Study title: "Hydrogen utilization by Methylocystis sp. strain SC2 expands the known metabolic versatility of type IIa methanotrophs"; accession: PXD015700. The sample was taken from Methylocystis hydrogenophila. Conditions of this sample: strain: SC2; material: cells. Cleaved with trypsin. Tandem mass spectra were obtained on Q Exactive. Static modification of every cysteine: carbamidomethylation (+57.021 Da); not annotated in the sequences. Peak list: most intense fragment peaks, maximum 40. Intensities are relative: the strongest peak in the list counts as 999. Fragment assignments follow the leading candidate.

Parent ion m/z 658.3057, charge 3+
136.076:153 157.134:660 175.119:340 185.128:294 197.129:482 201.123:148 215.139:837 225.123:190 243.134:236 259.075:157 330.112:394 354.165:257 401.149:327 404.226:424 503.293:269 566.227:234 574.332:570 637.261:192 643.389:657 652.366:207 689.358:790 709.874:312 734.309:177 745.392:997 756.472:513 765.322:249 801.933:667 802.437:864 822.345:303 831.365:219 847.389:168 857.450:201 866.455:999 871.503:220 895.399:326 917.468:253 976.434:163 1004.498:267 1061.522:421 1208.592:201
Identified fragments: [(175.119, "y1 +R"), (404.226, "y3 +TQ"), (503.293, "y4 +V"), (574.332, "y5 +A"), (689.358, "y6 +D"), (802.437, "y7 +L"), (917.468, "y8 +D"), (1004.498, "y9 +S"), (1061.522, "y10 +G"), (1208.592, "y11 +F"), (566.227, "b5"), (637.261, "b6 +A"), (765.322, "b7 +Q"), (259.075, "b2-H2O"), (330.112, "b3-H2O"), (401.149, "b4-H2O")]
What it could be: {"EM(ox)AAFAQFGSDLDAVTQR": "near certain"}
Modifications: oxidation on M2 | Formula: C84H129N23O30S | Monoisotopic mass: 1971.8996 Da | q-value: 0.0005 | Residues the ladder does not order: E1-F5, T16-Q17